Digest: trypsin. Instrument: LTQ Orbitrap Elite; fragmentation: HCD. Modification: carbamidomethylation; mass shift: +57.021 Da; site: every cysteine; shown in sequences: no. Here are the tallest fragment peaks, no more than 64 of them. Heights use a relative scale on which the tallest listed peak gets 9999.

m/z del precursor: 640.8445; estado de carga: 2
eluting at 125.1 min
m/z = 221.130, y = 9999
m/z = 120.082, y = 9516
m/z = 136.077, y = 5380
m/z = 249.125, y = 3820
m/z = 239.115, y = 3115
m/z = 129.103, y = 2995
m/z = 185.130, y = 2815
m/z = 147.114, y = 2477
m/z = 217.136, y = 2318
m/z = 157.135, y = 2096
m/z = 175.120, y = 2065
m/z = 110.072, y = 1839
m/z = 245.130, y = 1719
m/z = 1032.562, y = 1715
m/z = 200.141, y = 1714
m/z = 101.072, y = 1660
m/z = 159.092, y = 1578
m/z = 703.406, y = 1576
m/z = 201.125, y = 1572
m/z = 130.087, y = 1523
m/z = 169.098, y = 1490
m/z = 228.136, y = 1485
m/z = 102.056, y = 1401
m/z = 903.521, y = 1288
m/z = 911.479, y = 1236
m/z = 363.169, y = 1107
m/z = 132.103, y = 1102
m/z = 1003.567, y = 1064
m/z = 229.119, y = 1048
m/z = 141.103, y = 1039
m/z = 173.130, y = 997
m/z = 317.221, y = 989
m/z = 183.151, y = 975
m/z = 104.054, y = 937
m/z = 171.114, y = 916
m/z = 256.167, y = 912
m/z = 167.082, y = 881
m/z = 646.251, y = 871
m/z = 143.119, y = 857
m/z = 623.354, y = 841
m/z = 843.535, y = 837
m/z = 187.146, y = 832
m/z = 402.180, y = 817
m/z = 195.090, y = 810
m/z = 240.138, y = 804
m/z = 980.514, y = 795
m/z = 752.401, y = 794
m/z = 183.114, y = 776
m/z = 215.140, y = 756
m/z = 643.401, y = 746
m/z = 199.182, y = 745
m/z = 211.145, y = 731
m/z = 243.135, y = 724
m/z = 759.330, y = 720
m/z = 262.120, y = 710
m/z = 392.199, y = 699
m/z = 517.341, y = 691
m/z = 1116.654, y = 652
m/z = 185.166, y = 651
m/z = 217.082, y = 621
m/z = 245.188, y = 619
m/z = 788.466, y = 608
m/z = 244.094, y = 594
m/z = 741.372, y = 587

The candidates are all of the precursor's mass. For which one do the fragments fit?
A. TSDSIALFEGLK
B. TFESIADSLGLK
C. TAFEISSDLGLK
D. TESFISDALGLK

B

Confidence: 99%
Identified fragments: 221.130 a2+ | 120.082 imm(F) | 249.125 b2+ | 129.103 y1-H2O+ | 147.114 y1+ | 1032.562 y10+ | 703.406 y7+ | 130.087 y1-NH3+ | 102.056 imm(E) | 903.521 y9+ | 317.221 y3+ | 517.341 y5+